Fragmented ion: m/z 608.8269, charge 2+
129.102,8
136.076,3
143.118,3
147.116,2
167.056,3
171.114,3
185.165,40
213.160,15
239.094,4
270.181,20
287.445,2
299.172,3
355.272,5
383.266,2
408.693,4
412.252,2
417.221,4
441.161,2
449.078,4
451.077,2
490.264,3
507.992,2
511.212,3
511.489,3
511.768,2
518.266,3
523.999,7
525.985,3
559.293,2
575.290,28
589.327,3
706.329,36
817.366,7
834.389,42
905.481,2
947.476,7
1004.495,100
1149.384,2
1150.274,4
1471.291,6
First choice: VIGLQMGTNRGA
Estimated probability: 0.99
Modified residues: none | Formula: C50H89N17O16S | Theoretical neutral mass: 1215.6394 Da | Share of listed intensity explained: 82% | Cleavages seen: 8 of 11 | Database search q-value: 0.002 | Neutral mass: 1215.639 Da | Order taken from the database: N9-A12
Assignments: int. IG-CO (143.118), int. IG (171.114), a2 (185.165), b2 (213.160), b3 (270.181), int. GLQ (299.172), a4 (355.272), b4 (383.266), y8-H2O++ (408.693), int. IGLQ (412.252), y4 (417.221), y5 (518.266), y11++ (559.293), y6 (575.290), y7 (706.329), y8-NH3 (817.366), y8 (834.389), y9 (947.476), y10 (1004.495)

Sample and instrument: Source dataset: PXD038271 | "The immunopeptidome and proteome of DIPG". Material from Homo sapiens was analysed. Immunopeptidomics of patient-derived diffuse intrinsic pontine glioma (DIPG) cell lines to find HLA class I-presented peptide targets for immunotherapy. Four HLA-A*02:01-positive cell lines were lysed and HLA complexes captured sequentially, first with the anti-HLA-A2 antibody BB7.2, then with the pan class I antibody W6/32, giving one run per antibody per line. Cell pellets lysed in IGEPAL buffer; serial immunoaffinity capture (BB7.2 then W6/32); acid elution, 5 kDa filter, C18 desalting, iRT spike; nanoLC-MS/MS on Q Exactive Plus, DDA, HCD. Undigested sample; no protease applied.